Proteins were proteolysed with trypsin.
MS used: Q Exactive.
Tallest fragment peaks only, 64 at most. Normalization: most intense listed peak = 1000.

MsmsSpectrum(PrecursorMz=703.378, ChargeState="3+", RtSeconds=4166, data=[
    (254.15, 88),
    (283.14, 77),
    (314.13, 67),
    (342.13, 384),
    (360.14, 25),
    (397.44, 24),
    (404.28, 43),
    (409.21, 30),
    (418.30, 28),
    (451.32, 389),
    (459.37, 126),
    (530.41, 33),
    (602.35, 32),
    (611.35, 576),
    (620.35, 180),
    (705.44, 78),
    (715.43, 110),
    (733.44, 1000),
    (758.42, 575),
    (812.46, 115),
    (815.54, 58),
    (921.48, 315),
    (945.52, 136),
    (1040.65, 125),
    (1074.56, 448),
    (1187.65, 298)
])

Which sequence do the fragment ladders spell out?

Neutral precursor mass: 2107.112 Da, from m/z 703.378 at charge 3+.

From the C-terminus, the y series, with water plus one proton (19.018) as its origin:
y1 451.32: +432.30 = K(+304.21)
y2 611.35: +160.03 = C(+57.02)
y3 758.42: +147.07 = F
y4 921.48: +163.06 = Y
Step from the last y ion to MH+: 1186.64 = residues left unassigned

b ions, from the N-terminus, starting at a proton (1.007):
b1 404.28: +403.27 = V with the terminal +304.21
b3 620.35: +216.07 = a gap (could be D + T, or E + S, in either order)
b4 733.44: +113.09 = L/I
b6 945.52: +212.08 = a gap (could be D + P, in either order)
b7 1074.56: +129.04 = E
b8 1187.65: +113.09 = L/I

So far the sequence reads (+304.21)-V[216.07]L[212.08]ELYFC(+57.02)K(+304.21), with masses in place of the unread parts. L is written for L/I.

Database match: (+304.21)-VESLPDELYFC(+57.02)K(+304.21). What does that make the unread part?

216.07 = ES (calculated 216.075)
212.08 = PD (calculated 212.080)
Total: 2107.116 Da calculated, 2107.112 Da from the precursor.

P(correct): 0.99
Ion assignments: 733.44 b(4) | 611.35 y(2) | 758.42 y(3) | 1074.56 b(7) | 451.32 y(1) | 342.13 PDE internal | 921.48 y(4) | 1187.65 b(8) | 620.35 b(3) | 945.52 b(6) | 715.43 b(4)-H2O | 705.44 a(4) | 404.28 b(1) | 602.35 b(3)-H2O